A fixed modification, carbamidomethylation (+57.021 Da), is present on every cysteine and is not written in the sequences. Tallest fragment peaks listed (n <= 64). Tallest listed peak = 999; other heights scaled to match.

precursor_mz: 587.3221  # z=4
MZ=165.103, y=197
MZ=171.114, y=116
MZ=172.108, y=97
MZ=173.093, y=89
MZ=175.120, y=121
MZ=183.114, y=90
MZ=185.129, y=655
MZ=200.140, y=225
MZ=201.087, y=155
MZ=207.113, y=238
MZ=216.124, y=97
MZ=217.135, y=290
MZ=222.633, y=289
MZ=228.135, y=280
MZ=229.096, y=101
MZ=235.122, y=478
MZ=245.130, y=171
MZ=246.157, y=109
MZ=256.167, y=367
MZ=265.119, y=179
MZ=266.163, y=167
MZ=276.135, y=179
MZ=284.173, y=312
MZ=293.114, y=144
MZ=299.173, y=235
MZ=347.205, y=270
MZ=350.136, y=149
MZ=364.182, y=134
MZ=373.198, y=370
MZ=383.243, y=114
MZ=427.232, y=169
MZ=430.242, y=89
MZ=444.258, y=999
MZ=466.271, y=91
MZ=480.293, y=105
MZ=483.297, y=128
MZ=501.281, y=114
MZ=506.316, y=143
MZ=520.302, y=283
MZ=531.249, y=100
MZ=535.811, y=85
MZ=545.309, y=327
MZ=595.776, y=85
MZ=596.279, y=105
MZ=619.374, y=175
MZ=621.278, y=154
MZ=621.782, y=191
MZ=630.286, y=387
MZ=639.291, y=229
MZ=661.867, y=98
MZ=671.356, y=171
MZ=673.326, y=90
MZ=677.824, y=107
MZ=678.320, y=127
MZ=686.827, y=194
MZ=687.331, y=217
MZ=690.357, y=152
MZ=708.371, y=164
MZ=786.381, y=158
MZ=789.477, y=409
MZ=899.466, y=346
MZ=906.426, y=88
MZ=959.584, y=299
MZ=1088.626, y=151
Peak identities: b2+ 185.129 | GLG internal 228.135 | b3+ 256.167 | y2-H2O+ 266.163 | y2+ 284.173 | AIN internal 299.173 | YEG internal 350.136 | y3+ 383.243 | b5-NH3+ 466.271 | y9++ 480.293 | b5+ 483.297 | y4+ 520.302 | y10-H2O++ 535.811 | y5+ 619.374 | y12++ 661.867 | y7+ 789.477 | y9+ 959.584 | y10+ 1088.626
ID: ALAININNAEAYEGLGLVHVHK (confidence 0.99)
Elemental formula: C105H168N30O31 | Monoisotopic mass: 2345.2492 Da | Matched intensity: 31% | Bonds covered: 11 of 21 | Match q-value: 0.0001 | Protein: Similar to Tpr region of human peroxisomal targeting signal-1 receptor Pex5 (KsCSTR_11710, Q1PYD6) | Location: 134-155 | Protein's organism: Kuenenia stuttgartiensis | Precursor neutral mass: 2345.259 Da | Order not shown by the fragments: A1-L2, I4-N5, I6-E10, A11-Y12, G14-L15, G16-L17, H21-K22

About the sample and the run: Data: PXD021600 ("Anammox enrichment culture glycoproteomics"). Species in the dataset: Candidatus Kuenenia stuttgartensis and Candidatus Brocadia sapporoensis. Sample details: material: enrichment culture biomass. The proteins underwent trypsin digestion. These are HCD spectra acquired on Q Exactive.